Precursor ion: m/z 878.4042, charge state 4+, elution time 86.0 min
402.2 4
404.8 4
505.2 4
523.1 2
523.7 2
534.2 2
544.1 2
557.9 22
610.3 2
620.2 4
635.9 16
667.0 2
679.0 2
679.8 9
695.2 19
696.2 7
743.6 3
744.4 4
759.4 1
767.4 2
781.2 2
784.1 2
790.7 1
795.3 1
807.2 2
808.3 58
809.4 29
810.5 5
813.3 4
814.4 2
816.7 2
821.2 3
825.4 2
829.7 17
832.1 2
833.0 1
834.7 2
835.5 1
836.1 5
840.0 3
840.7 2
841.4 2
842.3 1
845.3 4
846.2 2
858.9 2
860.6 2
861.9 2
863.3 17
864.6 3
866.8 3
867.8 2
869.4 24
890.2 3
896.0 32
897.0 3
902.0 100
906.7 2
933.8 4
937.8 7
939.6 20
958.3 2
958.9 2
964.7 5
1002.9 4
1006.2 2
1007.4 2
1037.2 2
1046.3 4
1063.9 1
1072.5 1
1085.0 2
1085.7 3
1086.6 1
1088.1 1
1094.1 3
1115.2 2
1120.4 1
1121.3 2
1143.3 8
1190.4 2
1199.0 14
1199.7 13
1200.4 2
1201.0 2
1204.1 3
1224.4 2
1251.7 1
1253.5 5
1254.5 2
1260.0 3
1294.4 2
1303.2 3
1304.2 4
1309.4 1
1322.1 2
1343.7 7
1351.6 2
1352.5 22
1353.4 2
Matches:
  [+229.1629]-TAPPVLPTGYDS[+79.9663]EEEEESRPM[+15.9949]SYDEK[+229.1629] [moderate]
  [+229.1629]-TAPPVLPTGYDSEEEEES[+79.9663]RPM[+15.9949]SYDEK[+229.1629] [very weak]
  [+229.1629]-TAPPVLPT[+79.9663]GYDSEEEEESRPM[+15.9949]SYDEK[+229.1629] [very weak]
These differ only in where the modification sits.
Species: Mus musculus
Marked peaks under the best match: y2 +EK[+229.1629] at 505.2; y3 +D at 620.2; y7^2 at 557.9; y8^2 +R at 635.9; y9^2 +S at 679.8; y16^2 at 1143.3; y19^3 +TGY at 869.4; y20^2 +P at 1352.5; y20^3 at 902.0; b2 +[+229.1629]-TA at 402.2; b5 +PPV at 695.2; b6 +L at 808.3; b19^2 at 1199.0; y18-H3PO4^2 at 1204.1; y18-H2O^3 at 829.7; y19-H2O^3 at 863.3; b5+i at 696.2; b6+i at 809.4

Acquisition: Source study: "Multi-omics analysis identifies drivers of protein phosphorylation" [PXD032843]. Source organism: Mus musculus. The sample: strain: Collaborative Cross strains (mixed in multiplex); material: liver; treatment: fasted 6 hours; extract: Fe-NTA phosphopeptide enrichment; multiplexed samples: male and female mice of 58 Collaborative Cross strains plus pooled reference. Protease: trypsin. Tandem mass spectra were obtained by CID. Fragments were measured at unit resolution, so match them within 0.5 m/z.